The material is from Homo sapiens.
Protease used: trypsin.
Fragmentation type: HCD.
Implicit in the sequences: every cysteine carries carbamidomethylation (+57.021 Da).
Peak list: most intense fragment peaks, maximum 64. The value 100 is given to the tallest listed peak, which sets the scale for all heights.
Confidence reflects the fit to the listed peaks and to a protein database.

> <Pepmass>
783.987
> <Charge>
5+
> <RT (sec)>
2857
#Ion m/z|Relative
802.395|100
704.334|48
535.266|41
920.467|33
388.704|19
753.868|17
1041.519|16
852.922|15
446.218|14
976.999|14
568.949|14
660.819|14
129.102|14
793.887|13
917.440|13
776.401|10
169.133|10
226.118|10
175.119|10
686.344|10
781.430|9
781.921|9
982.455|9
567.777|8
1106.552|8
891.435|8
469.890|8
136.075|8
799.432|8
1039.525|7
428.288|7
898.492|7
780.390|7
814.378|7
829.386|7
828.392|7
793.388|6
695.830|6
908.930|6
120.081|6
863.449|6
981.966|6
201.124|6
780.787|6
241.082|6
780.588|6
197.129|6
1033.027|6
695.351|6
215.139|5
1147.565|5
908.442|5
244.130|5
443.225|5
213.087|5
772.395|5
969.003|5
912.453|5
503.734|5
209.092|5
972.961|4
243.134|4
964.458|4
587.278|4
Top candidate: DKSQQVIVQGVHELYDLEETPVSWKDDTERTNR isolated at M+1 [highly likely]
PTMs: none; Formula: C168H264N48O60; Share of listed intensity explained: 76%; Bond coverage: 18 of 32; Order taken from the database: D1-K2, S3-Q5, Q9-D16, T28-N32
Labelled peaks:
- 802.395: y13 2+
- 704.334: y11 2+
- 535.266: y13 3+
- 920.467: b16 2+
- 388.704: y6 2+
- 753.868: y12 2+
- 852.922: y14 2+
- 446.218: y7 2+
- 976.999: b17 2+
- 568.949: y14 3+
- 660.819: y10 2+
- 793.887: y13-NH3 2+
- 917.440: y15 2+
- 776.401: y6
- 169.133: PV-CO internal
- 226.118: b2-H2O
- 175.119: y1
- 686.344: b6
- 567.777: y9 2+
- 891.435: y7
- 469.890: y11 3+
- 136.075: imm(Y)
- 799.432: b7
- 898.492: b8
- 780.390: parent-NH3 5+
- 793.388: y13-H2O 2+
- 908.930: y15-NH3 2+
- 981.966: y16 2+
- 780.787: parent-NH3 5+ iso2
- 780.588: parent-NH3 5+ iso1
- 197.129: PV internal
- 215.139: EL-CO internal
- 1147.565: b20-H2O 2+
- 908.442: y15-H2O 2+
- 244.130: b2
- 443.225: SQQV internal
- 503.734: y8 2+
- 972.961: y16-H2O 2+
- 243.134: EL internal
- 587.278: b5